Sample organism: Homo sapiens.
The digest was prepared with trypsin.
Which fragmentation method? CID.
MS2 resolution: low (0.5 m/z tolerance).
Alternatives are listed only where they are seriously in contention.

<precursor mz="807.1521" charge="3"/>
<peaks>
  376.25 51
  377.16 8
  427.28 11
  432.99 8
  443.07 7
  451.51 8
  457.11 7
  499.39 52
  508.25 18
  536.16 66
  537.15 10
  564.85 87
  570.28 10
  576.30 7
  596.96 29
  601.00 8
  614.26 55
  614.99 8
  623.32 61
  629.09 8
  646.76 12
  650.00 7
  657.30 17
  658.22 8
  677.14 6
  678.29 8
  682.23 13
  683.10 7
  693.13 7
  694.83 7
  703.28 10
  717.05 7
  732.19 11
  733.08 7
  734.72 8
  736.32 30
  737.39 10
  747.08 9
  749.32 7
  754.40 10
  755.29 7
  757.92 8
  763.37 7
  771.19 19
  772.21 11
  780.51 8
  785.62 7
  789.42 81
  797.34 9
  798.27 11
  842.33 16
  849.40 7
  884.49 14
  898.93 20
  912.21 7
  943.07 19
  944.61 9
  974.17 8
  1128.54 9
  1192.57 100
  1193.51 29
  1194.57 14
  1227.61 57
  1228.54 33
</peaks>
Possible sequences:
* (tmt)-SAAATALSLLVPVFIISC(cam)K(tmt) - 0.90
Modifications: a TMT 6/10/11-plex tag on the N-terminus, carbamidomethylation on C18 and a TMT 6/10/11-plex tag on K19
Calculated mass: 2418.4326 Da
Precursor mass error: +0.8 ppm
Explained intensity: 66%
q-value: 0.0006
Species: Homo sapiens
Precursor neutral mass: 2418.434 Da
Matched peaks: y1 at 376.25 | y2 at 536.16 | y3 at 623.32 | y4 at 736.32 | y5 at 849.40 | y8 at 1192.57 | y8++ at 596.96 | y9++ at 646.76 | b9++ at 508.25 | b10 at 1128.54 | b10++ at 564.85 | b11 at 1227.61 | b11++ at 614.26 | b15++ at 842.33 | b16++ at 898.93 | b17++ at 943.07 | b7-H2O at 797.34 | b8-H2O at 884.49 | b9-H2O++ at 499.39 | y10++ or b13-H2O++ at 703.28 | y1 isotope at 377.16 | y2 isotope at 537.15 | y4 isotope at 737.39 | y8 isotope at 1193.51 | b11 isotope at 1228.54